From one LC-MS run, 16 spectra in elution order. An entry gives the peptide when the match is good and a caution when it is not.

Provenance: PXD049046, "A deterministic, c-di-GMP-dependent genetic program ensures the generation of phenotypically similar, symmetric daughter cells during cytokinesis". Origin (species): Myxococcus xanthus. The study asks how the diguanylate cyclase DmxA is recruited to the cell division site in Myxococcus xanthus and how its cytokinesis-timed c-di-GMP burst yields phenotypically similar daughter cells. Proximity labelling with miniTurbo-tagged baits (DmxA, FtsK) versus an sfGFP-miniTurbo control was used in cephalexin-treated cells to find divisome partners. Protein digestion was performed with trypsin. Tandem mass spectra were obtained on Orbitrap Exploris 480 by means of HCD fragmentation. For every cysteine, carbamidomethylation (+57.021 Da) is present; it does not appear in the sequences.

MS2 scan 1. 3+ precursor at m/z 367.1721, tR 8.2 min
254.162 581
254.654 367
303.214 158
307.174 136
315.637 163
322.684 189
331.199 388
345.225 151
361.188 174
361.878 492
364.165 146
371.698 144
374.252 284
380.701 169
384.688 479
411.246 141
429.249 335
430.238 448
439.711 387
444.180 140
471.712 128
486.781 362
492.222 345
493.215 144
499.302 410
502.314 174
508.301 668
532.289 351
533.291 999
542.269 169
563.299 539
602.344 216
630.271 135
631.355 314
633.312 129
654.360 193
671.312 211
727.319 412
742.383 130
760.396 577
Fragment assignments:
mz,ion
493.215,y4
630.271,y5 +H
315.637,y5^2+
727.319,y6 +P
364.165,y6^2+
444.180,y7^2+ +C
Suggested sequence: IVCPHCDAK
Probability correct: 0.90
Alternative assignments: n/a
Neutral mass: 1098.494 Da; Order not fixed by the main ion series: I1-V2, C6-K9

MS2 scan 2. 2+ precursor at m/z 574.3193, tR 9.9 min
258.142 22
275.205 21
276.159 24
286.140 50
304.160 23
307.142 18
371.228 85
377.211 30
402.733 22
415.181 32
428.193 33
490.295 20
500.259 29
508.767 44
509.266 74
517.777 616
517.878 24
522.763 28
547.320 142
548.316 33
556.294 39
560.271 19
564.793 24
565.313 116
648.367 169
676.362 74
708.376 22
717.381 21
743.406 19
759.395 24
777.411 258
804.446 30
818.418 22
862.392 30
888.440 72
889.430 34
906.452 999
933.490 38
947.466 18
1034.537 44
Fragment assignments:
mz,ion
377.211,y3 +TTR
490.295,y4 +L
547.320,y5 +G
648.367,y6 +T
777.411,y7 +E
906.452,y8 +E
1034.537,y9 +K
517.777,y9^2+
371.228,b3 +IKE
759.395,y7-H2O
888.440,y8-H2O
889.430,y8-NH3
508.767,y9-H2O^2+
509.266,y9-NH3^2+
565.313,prec-H2O^2+
258.142,int(KE)
Suggested sequence: IKEETGLTTR
Probability correct: 0.99
Alternative assignments: n/a
Neutral mass: 1146.624 Da; Order not fixed by the main ion series: T8-R10

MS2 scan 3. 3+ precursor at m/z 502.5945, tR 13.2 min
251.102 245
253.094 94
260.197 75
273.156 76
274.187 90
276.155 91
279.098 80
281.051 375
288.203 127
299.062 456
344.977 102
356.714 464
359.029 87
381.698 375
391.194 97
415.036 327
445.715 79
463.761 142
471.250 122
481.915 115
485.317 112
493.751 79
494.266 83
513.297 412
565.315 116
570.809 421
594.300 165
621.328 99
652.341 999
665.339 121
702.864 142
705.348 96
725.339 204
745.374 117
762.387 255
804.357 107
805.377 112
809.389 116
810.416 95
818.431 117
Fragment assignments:
mz,ion
356.714,y6^2+
463.761,y8^2+ +VD
513.297,y9^2+ +V
570.809,y10^2+ +D
652.341,y11^2+ +Y
702.864,y12^2+ +T
810.416,y7-NH3
Suggested sequence: TTYDVVDGRPVQR
Probability correct: 0.99
Alternative assignments: n/a
Neutral mass: 1504.762 Da; Order not fixed by the main ion series: V6-D7, G8-R13

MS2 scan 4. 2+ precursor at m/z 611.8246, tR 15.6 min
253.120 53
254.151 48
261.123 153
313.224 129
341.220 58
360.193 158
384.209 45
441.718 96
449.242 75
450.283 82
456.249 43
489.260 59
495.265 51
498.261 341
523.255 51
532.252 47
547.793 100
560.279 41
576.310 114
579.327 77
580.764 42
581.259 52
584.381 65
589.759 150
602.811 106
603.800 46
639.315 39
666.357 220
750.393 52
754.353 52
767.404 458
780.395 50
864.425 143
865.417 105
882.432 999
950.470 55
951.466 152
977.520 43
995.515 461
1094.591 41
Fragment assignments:
mz,ion
450.283,y3 +FRK
579.327,y4 +E
666.357,y5 +S
767.404,y6 +T
384.209,y6^2+
882.432,y7 +D
441.718,y7^2+
995.515,y8 +I
498.261,y8^2+
1094.591,y9 +V
547.793,y9^2+
576.310,y10^2+ +G
341.220,b4
456.249,b5 +D
864.425,y7-H2O
865.417,y7-NH3
977.520,y8-H2O
489.260,y8-H2O^2+
313.224,a4
602.811,prec-H2O^2+
Suggested sequence: AGVIDTSEFRK
Probability correct: 0.99
Alternative assignments: n/a
Neutral mass: 1221.635 Da; Order not fixed by the main ion series: F9-K11

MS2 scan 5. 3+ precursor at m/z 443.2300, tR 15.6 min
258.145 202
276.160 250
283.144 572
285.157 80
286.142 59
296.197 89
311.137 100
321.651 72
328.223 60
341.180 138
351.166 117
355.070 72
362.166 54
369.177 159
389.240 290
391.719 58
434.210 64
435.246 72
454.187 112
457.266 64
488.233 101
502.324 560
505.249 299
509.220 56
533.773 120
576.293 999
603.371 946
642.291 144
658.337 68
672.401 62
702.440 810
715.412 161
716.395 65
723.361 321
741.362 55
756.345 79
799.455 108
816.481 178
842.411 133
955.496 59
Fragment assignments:
mz,ion
642.291,y5
321.651,y5^2+
741.362,y6 +V
842.411,y7 +T
955.496,y8 +I
533.773,y9-NH3^2+
Suggested sequence: PFQITVHSQDR
Probability correct: 0.90
Alternative assignments: n/a
Neutral mass: 1326.668 Da; Order not fixed by the main ion series: P1-Q3, H7-R11

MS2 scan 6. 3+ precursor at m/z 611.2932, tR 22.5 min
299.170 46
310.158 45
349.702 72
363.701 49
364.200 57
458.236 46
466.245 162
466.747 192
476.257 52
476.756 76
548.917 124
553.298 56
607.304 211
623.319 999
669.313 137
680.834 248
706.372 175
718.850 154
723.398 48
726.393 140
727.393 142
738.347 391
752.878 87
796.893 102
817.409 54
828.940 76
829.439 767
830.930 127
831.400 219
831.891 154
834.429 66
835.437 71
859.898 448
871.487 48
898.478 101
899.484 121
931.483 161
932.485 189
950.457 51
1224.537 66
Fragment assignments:
mz,ion
623.319,y11^2+
680.834,y12^2+ +D
738.347,y13^2+ +D
859.898,y15^2+ +GW
Suggested sequence: LGWDDPNAGRVEFEAR
Probability correct: 0.90
Alternative assignments: n/a
Neutral mass: 1830.858 Da; Order not fixed by the main ion series: G2-W3, P6-R16
Probable second peptide in the scan: ATPDRFPLPQVTETTR [z=3] - y5 607.304, y6 706.372, y7 834.429, b8 898.478, y8 931.483

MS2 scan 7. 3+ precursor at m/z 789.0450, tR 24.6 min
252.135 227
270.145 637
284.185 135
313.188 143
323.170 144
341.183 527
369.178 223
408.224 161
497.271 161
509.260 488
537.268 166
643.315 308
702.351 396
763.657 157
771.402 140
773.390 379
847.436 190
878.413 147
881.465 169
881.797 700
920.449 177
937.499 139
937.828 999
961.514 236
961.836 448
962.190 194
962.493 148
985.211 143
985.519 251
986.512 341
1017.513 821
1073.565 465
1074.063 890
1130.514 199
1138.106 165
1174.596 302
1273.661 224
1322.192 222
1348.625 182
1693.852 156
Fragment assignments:
mz,ion
323.170,y6^2+
702.351,y7 +G
773.390,y8 +A
920.449,y9 +F
1017.513,y10 +P
509.260,y10^2+
878.413,b7
1348.625,b12
643.315,y13-H2O^2+
252.135,int(ATP-H2O)
270.145,int(ATP)
Suggested sequence: SYTFELHPSNATPFAGNEGAVR
Probability correct: 0.90
Alternative assignments: n/a
Neutral mass: 2364.113 Da; Order not fixed by the main ion series: S1-H7, P8-T12, N17-R22

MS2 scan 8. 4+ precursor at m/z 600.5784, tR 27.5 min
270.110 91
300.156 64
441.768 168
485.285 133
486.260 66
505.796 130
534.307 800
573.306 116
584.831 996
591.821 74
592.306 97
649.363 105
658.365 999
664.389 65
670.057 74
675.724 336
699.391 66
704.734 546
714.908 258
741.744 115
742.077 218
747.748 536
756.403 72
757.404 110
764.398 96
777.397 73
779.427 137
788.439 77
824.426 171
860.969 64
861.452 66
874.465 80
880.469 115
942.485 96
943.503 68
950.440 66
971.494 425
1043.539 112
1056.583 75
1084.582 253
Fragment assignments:
mz,ion
485.285,y5
441.768,y9^2+
505.796,y10^2+ +Q
534.307,y11^2+ +G
584.831,y12^2+ +T
658.365,y13^2+ +F
714.908,y14^2+ +L
788.439,y15^2+ +F
675.724,y19^3+
704.734,y20^3+ +S
747.748,y21^3+ +E
824.426,b8
971.494,b9 +F
1084.582,b10 +L
649.363,y13-H2O^2+
270.110,b3-H2O
943.503,a9
1056.583,a10
Suggested sequence: GTESPRPVFLFTGQGALRPGVGR
Probability correct: 0.99
Alternative assignments: n/a
Neutral mass: 2398.284 Da; Order not fixed by the main ion series: G1-T2, P5-V8, G15-R18, P19-R23

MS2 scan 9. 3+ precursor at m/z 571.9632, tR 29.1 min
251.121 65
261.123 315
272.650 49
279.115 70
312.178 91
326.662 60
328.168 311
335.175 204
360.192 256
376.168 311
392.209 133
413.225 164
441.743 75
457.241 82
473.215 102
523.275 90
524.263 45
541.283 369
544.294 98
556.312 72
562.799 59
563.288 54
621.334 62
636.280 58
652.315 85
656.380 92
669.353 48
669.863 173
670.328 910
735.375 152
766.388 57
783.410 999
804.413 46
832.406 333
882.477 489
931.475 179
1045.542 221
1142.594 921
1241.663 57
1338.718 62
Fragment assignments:
mz,ion
312.178,y2 +HR
413.225,y3 +T
541.283,y4 +Q
670.328,y5 +E
783.410,y6 +I
392.209,y6^2+
882.477,y7 +V
441.743,y7^2+
1045.542,y8 +Y
523.275,y8^2+
1142.594,y9 +P
1241.663,y10 +V
621.334,y10^2+
1338.718,y11 +P
669.863,y11^2+
735.375,y12^2+ +M
376.168,b3 +PFM
832.406,b7
931.475,b8 +V
652.315,y5-H2O
326.662,y5-H2O^2+
766.388,y6-NH3
562.799,y9-H2O^2+
563.288,y9-NH3^2+
804.413,a7
251.121,int(FM-CO)
261.123,int(PY)
279.115,int(FM)
328.168,int(MPV)
360.192,int(VPY)
457.241,int(PVPY)
556.312,int(PVPYV)
Suggested sequence: PFMPVPYVIEQTHR
Probability correct: 0.99
Alternative assignments: n/a
Neutral mass: 1712.868 Da; Order not fixed by the main ion series: P1-F2, H13-R14

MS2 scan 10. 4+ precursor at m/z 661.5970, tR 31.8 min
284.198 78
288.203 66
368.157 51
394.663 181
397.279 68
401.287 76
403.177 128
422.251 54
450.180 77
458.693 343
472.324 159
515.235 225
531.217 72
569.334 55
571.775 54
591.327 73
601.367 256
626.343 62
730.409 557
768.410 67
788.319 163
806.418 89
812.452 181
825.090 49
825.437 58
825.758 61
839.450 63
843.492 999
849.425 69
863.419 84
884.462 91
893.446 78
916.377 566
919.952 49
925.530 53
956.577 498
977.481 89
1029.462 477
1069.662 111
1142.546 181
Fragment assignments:
mz,ion
768.410,y6
839.450,y7 +A
626.343,y11^2+
863.419,y16^2+
825.090,y23^3+
Suggested sequence: VAVGDHILLGGDNMDLALAHTLNQR
Probability correct: 0.90
Alternative assignments: n/a
Neutral mass: 2642.359 Da; Order not fixed by the main ion series: V1-A2, V3-L9, G10-M14, D15-L18, H20-R25
Probable second peptide in the scan: THEYEQQLIIEEAILR [z=3] - y2 288.203, b3 368.157, y3 401.287, y4 472.324, b4 531.217, y5 601.367, y6 730.409, b6 788.319, y7 843.492, b7 916.377, y8 956.577, b8 1029.462, y9 1069.662, b9 1142.546

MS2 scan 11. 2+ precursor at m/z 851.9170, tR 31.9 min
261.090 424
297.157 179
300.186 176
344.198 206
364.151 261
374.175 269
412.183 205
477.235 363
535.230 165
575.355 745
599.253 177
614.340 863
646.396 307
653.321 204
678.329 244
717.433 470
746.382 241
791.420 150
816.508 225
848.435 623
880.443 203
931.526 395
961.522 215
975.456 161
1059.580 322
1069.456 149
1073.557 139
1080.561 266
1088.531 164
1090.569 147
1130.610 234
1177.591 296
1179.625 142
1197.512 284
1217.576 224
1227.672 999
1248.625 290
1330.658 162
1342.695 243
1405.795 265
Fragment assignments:
mz,ion
653.321,y5
261.090,b2 +ME
374.175,b3 +I
535.230,y4-NH3
Suggested sequence: MEIIELTGYTFEEK
Probability correct: 0.60
Alternative assignments: n/a
Neutral mass: 1701.819 Da

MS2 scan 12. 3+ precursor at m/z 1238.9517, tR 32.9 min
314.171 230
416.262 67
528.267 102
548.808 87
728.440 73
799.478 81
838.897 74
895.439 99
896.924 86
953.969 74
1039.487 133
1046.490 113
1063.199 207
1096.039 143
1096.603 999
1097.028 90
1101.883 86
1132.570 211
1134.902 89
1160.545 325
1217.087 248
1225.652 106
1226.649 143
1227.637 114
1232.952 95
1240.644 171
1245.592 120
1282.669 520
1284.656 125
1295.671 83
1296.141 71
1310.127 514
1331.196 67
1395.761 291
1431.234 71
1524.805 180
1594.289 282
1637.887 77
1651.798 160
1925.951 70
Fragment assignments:
mz,ion
416.262,y3 +LQR
728.440,y6 +AQL
799.478,y7 +A
1096.603,y10 +PEA
548.808,y10^2+
1225.652,y11 +E
1282.669,y12 +G
1395.761,y13 +L
1524.805,y14 +E
1637.887,y15 +L
1925.951,y17 +CQ
1226.649,y22^2+
1594.289,y29^2+
1651.798,y30^2+ +D
314.171,b3 +AIE
528.267,b5 +VD
838.897,b16^2+
895.439,b17^2+ +L
1039.487,b19^2+ +CQ
1096.039,b20^2+ +L
1160.545,b21^2+ +E
1217.087,b22^2+ +L
1245.592,b23^2+ +G
1310.127,b24^2+ +E
1232.952,prec-H2O^3+
Suggested sequence: AIEVDPTEAEAHRDAALCQLELGEPEAAAQLLQR
Probability correct: 0.90
Alternative assignments: n/a
Neutral mass: 3713.833 Da; Order not fixed by the main ion series: A1-E3, P6-H12, R13-A16, C18-Q19, P25-A27, A29-L31, L32-R34

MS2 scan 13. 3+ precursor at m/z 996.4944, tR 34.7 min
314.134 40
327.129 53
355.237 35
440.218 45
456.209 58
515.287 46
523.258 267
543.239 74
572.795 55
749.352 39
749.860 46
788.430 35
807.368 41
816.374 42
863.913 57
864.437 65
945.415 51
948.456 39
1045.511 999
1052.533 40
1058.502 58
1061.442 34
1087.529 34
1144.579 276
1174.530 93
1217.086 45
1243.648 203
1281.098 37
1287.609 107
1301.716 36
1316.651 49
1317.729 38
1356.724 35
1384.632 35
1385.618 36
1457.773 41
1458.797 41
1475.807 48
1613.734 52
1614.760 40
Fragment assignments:
mz,ion
788.430,y7
948.456,y8 +C
1045.511,y9 +P
523.258,y9^2+
1144.579,y10 +V
572.795,y10^2+
1243.648,y11 +V
1356.724,y12 +L
1457.773,y13 +T
456.209,b5
543.239,b6 +S
1061.442,b10
1174.530,b11 +I
1287.609,b12 +I
1613.734,b16-H2O
314.134,int(PES)
Suggested sequence: SAAPESPNCFIIGEGTLVVPCAQALTER
Probability correct: 0.90
Alternative assignments: n/a
Neutral mass: 2986.461 Da; Order not fixed by the main ion series: S1-E5, P7-F10, G13-G15, A22-R28

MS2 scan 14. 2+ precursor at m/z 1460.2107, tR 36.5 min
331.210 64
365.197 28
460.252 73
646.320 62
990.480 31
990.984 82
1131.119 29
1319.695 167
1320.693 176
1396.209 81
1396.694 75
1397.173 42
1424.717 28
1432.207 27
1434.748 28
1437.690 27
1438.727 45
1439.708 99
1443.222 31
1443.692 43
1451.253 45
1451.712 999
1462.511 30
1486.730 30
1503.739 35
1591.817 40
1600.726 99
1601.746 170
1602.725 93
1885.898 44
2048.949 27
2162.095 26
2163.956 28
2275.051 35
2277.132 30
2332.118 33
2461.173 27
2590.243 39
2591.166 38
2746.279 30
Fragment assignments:
mz,ion
331.210,y3 +VGR
460.252,y4 +E
646.320,y6 +GE
1319.695,y12
1434.748,y13 +D
990.480,y17^2+
1600.726,b14
1451.712,prec-NH3^2+
1320.693,y12 iso1
Suggested sequence: EALNQALAEEMERDANVYLIGEEVGR
Probability correct: 0.60
Alternative assignments: n/a
Neutral mass: 2918.407 Da

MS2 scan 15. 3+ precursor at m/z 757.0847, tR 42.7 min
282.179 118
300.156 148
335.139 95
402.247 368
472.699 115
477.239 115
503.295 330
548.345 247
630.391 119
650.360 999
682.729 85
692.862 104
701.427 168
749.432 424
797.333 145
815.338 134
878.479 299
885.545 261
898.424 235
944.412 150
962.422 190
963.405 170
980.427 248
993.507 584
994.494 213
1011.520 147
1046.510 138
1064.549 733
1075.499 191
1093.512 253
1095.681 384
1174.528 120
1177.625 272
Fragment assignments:
mz,ion
630.391,y6
701.427,y7 +A
885.545,y9 +AL
1095.681,y11 +PL
548.345,y11^2+
898.424,b10
1011.520,b11 +L
993.507,b11-H2O
994.494,b11-NH3
Suggested sequence: ALVQGAEGGDLYPLALAVLAAEK
Probability correct: 0.90
Alternative assignments: n/a
Neutral mass: 2268.232 Da; Order not fixed by the main ion series: A1-D10, P13-L14, A15-L16, V18-K23
Probable second peptide in the scan: EATSEVDTFLIADEVFTGLGR [z=3] - y4 402.247, y5 503.295, y7 749.432, y8 878.479, b9 980.427, y10 1064.549, b10 1093.512, y11 1177.625

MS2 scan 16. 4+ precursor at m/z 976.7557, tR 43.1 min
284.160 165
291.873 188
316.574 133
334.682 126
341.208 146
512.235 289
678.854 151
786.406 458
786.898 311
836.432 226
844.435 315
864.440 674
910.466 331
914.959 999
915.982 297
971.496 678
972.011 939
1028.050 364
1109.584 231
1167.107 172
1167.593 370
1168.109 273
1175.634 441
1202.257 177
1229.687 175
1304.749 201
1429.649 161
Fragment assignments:
mz,ion
678.854,y12^2+
864.440,y17^2+
914.959,y18^2+ +T
971.496,y19^2+ +I
1028.050,y20^2+ +L
1109.584,y21^2+ +Y
910.466,y26^3+
1175.634,b10
786.406,b14^2+
1167.107,b21^2+
284.160,b3-H2O
512.235,int(PEGLD)
Suggested sequence: TTVQEILKDFPEGLDYLITGVGTGGHITACAEELKK
Probability correct: 0.90
Alternative assignments: n/a
Neutral mass: 3902.994 Da; Order not fixed by the main ion series: T1-F10, P11-L14, G20-V21, G22-G24, G25-K36